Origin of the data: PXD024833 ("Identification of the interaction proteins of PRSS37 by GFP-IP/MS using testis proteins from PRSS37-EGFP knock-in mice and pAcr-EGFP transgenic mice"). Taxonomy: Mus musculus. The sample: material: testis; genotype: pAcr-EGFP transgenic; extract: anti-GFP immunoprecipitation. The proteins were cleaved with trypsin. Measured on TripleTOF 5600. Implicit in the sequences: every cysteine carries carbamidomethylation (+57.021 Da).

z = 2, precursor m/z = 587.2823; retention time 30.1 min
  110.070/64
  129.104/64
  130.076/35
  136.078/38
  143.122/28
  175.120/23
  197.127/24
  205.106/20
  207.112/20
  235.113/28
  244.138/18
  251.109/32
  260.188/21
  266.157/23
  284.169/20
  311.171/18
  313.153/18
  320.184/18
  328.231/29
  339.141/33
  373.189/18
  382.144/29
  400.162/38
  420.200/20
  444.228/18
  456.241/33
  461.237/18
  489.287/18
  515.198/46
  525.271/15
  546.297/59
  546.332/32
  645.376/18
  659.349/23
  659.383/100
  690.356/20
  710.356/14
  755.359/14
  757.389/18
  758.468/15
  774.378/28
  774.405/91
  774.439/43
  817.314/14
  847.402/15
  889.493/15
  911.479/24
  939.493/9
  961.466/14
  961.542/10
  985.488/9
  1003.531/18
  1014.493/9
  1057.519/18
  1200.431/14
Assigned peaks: y6 659.38, y7 774.41, immonium H 110.07, y5 546.30, b4 515.20, b3 400.16, y8^2 456.24, b3-H2O 382.14, a2 235.11, y8 911.48, y1 175.12, y3-NH3 373.19, y4 489.29, y7-NH3 757.39
Suggested sequence: DFHDLGVNTR
How sure: 99%
Modifications: none
Elemental formula: C50H76N16O17
Calculated mass: 1172.5574 Da
Intensity explained: 40%
Bonds covered: 6 of 9
From protein: Piwi-like protein 1 (Piwil1, Q9JMB7)
Species: Mus musculus
Observed mass: 1172.550 Da
Order not shown by the fragments: D1-F2, V7-T9